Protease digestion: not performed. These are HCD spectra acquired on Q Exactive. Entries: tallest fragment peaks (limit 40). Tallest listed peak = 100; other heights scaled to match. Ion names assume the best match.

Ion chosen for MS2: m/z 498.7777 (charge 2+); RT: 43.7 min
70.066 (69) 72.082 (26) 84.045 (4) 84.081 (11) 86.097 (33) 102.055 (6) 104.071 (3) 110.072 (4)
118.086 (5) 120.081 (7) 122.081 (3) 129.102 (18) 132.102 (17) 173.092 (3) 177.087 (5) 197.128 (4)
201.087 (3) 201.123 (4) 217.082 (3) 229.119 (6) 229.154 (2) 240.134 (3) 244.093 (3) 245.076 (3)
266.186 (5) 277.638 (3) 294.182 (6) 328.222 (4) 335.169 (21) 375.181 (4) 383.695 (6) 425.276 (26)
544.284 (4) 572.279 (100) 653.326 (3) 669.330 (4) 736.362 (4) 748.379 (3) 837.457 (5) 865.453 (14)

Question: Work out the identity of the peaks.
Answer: b5 at 572.279 | Imm-P at 70.066 | Imm-L/I at 86.097 | y4 at 425.276 | Imm-V at 72.082 | b6^2 at 335.169 | y1 at 132.102 | b8 at 865.453 | b7^2 at 383.695 | internal-PPV at 294.182 | Imm-E at 102.055 | a8 at 837.457 | y3 at 328.222 | a5 at 544.284 | internal-PV at 197.128 | Imm-E-18 at 84.045 | b7-17^2 at 375.181 | b6 at 669.330 | internal-AT at 173.092 | b5-18^2 at 277.638 | b7-18 at 748.379 | internal-EA at 201.087

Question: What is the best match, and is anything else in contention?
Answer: REATNPPVI (firm, 99%)

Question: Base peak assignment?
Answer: For m/z 572.279, the assignment is b5: the first 5 residues (REATN), charge 1+.

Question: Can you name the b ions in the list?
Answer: b5, b6, b7 and b8.

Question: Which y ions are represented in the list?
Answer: y1, y3 and y4.

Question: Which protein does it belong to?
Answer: Protein disulfide-isomerase A3 (PDIA3, P30101), residues 482 to 490.